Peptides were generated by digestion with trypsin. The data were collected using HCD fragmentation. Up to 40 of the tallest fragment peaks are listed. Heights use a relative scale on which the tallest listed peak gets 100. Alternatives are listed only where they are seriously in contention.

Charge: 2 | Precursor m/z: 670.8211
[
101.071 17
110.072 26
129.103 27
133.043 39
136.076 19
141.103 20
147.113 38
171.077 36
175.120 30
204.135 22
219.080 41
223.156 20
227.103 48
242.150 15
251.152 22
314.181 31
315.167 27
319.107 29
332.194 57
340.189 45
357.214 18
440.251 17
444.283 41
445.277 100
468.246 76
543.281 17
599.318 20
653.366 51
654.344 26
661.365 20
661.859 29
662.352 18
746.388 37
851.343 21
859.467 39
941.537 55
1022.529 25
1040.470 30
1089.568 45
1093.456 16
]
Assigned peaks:
m/z 147.113: y(1)
m/z 599.318: y(5)
m/z 746.388: y(6)
m/z 859.467: y(7)
m/z 1022.529: y(8)
m/z 319.107: b(3)
m/z 129.103: y(1)-H2O
m/z 357.214: y(3)-H2O
m/z 110.072: immonium H
m/z 133.043: immonium C(cam)
m/z 136.076: immonium Y
Interpretation: TGC(+57.02)YLFSHEVK
Match confidence: 0.99
Competing matches: none
Precursor mass error: +3.4 ppm | Matched intensity: 24% | Observed mass: 1339.628 Da | Cleavage: one end was not made by the enzyme